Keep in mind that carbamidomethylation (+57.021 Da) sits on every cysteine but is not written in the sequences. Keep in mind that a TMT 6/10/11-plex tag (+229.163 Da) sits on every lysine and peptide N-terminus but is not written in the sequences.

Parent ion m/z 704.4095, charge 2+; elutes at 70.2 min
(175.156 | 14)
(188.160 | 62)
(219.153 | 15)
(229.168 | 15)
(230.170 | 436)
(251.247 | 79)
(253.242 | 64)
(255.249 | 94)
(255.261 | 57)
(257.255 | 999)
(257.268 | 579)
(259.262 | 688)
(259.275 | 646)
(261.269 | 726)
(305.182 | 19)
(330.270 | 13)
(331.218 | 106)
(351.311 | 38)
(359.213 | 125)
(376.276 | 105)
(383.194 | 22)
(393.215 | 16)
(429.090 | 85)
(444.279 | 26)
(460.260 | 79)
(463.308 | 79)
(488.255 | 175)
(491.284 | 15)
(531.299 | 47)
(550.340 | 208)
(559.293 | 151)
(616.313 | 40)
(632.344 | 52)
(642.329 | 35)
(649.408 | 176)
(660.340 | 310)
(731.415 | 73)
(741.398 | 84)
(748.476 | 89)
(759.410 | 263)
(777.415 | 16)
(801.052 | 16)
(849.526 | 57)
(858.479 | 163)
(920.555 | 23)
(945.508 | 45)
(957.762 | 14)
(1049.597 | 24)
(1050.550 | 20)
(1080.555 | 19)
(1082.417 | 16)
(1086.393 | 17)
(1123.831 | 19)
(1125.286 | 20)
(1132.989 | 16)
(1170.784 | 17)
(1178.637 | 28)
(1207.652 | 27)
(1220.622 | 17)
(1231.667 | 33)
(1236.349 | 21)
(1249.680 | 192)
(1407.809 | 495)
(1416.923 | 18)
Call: EEATVVSSK
ID confidence: very strong
Also possible: none in contention
Calculated monoisotopic mass: 1406.8023 Da
Precursor error: +1.6 ppm
Backbone bonds with an ion: 8 of 8
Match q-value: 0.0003
Order not fixed by the main ion series: none
Ions assigned: [(230.170, "whole tag"), (331.218, "a1"), (359.213, "b1"), (376.276, "y1"), (460.260, "a2"), (463.308, "y2"), (488.255, "b2"), (531.299, "a3"), (550.340, "y3"), (559.293, "b3"), (632.344, "a4"), (642.329, "b4-H2O"), (649.408, "y4"), (660.340, "b4"), (731.415, "a5"), (741.398, "b5-H2O"), (748.476, "y5"), (759.410, "b5"), (849.526, "y6"), (858.479, "b6"), (920.555, "y7"), (945.508, "b7"), (1049.597, "y8"), (1407.809, "p")]

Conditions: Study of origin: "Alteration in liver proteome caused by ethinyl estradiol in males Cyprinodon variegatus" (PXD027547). Derived from Cyprinodon variegatus. The sample: run type: fraction series; material: liver; sex: male; TMT mix: 5 ethinyl estradiol 100 ng/L pools and 5 solvent control (DMSO) pools; time: 7 days exposure. Peptides were produced with trypsin as the protease. For these measurements the instrument was LTQ Orbitrap Elite.